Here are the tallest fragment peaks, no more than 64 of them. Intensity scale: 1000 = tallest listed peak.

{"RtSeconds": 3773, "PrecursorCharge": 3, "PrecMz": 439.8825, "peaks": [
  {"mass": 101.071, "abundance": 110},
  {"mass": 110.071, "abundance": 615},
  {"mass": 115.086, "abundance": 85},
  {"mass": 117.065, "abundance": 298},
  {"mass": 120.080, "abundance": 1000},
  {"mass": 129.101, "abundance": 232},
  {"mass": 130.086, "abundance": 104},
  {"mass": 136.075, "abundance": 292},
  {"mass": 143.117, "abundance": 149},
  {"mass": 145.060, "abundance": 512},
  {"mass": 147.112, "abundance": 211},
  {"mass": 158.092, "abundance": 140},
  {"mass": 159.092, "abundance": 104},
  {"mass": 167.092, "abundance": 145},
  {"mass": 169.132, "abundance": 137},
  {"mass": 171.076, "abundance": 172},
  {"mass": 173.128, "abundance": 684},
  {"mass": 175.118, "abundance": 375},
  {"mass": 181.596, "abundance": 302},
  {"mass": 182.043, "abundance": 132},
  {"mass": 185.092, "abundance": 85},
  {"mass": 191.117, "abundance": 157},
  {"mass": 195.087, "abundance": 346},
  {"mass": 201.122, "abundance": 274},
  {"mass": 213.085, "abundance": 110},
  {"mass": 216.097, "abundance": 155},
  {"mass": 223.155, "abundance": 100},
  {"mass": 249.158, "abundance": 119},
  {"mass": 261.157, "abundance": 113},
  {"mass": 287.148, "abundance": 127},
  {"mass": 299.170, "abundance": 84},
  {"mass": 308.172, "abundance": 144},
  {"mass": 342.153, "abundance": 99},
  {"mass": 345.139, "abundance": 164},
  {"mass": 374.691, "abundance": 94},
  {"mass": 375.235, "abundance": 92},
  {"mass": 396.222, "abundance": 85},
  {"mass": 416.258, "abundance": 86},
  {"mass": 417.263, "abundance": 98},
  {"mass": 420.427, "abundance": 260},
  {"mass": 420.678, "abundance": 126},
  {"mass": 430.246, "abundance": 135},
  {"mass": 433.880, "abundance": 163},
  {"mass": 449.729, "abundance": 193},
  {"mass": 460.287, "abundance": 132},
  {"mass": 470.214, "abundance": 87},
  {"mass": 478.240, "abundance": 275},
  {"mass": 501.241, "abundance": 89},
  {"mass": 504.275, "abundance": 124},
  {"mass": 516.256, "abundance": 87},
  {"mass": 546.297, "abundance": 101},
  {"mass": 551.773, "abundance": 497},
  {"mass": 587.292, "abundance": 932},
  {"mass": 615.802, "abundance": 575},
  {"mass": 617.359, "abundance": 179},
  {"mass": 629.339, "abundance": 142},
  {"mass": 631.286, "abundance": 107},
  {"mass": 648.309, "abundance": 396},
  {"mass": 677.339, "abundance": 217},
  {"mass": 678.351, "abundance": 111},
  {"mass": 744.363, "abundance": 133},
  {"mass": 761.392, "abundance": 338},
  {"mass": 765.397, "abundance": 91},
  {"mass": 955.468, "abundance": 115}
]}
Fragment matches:
345.139,y3
501.241,y4
648.309,y5
761.392,y6
449.729,y7(2+)
955.468,y8
478.240,y8(2+)
551.773,y9(2+)
587.292,y10(2+)
615.802,y11(2+)
145.060,b2
216.097,b3
631.286,y5-NH3
744.363,y6-NH3
117.065,a2
433.880,prec-H2O(3+)
167.092,internal GH-CO
185.092,internal PD-CO
195.087,internal GH
213.085,internal PD
261.157,internal LF
308.172,internal GHL
342.153,internal FGH
516.256,internal FRPD
110.071,Imm-H
120.080,Imm-F
Plausible peptides:
1. SGAFGHLFRPDN (confidence 0.99)
Modifications: none; Theoretical neutral mass: 1316.6262 Da; Precursor error: -0.4 ppm; Intensity explained: 55%; Backbone bonds with an ion: 9 of 11; From protein: Tubulin beta-3 chain (TUBB3, Q13509); Organism: Homo sapiens; Observed mass: 1316.626 Da

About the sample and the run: The sample comes from Homo sapiens. Sample details: material: sural nerve tissue, fresh frozen; extract: RIPA buffer then 8 M urea, Bullet Blender; dose: 10000 µg tissue. Protease used: trypsin. Peptides were fragmented with HCD and the spectra were recorded on Orbitrap Eclipse.